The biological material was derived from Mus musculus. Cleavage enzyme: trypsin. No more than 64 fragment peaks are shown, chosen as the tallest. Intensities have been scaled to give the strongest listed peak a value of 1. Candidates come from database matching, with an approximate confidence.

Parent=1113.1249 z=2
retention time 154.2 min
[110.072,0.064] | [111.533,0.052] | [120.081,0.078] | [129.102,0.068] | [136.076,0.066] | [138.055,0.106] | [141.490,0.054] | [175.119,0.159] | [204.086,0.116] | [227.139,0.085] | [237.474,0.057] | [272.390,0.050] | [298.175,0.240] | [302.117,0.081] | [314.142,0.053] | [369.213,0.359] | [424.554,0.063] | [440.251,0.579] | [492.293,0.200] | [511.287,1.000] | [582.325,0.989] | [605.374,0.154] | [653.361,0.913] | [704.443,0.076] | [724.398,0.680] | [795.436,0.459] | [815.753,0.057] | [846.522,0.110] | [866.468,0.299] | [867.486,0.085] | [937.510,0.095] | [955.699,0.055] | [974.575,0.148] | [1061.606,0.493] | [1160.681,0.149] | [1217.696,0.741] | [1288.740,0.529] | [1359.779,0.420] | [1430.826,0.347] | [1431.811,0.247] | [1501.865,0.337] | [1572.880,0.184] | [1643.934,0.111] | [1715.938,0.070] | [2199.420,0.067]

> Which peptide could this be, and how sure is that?
(ac)-ALAAAAAAAAAAAGVSQAAVLGFLR (prob. 99%)

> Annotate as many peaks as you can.
immonium F = 120.081, y1 = 175.119, b2 = 227.139, b3 = 298.175, b4 = 369.213, b5 = 440.251, y4 = 492.293, b6 = 511.287, b7 = 582.325, y5 = 605.374, b8 = 653.361, y6 = 704.443, b9 = 724.398, b10 = 795.436, y8 = 846.522, b11 = 866.468, b12 = 937.510, y9 = 974.575, y10 = 1061.606, y11 = 1160.681, y12 = 1217.696, y13 = 1288.740, y14 = 1359.779, y15 = 1430.826, y16 = 1501.865, y17 = 1572.880, y18 = 1643.934, b21-H2O = 1715.938

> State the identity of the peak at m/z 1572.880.
m/z 1572.880 represents y17, namely the last 17 residues (AAAAAGVSQAAVLGFLR), charge 1+.

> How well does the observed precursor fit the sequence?
Against the calculated m/z of 1113.1237, the error is +1.1 ppm.

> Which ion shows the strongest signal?
The ion b6 accounts for m/z 511.287: the first 6 residues (ALAAAA), charge 1+.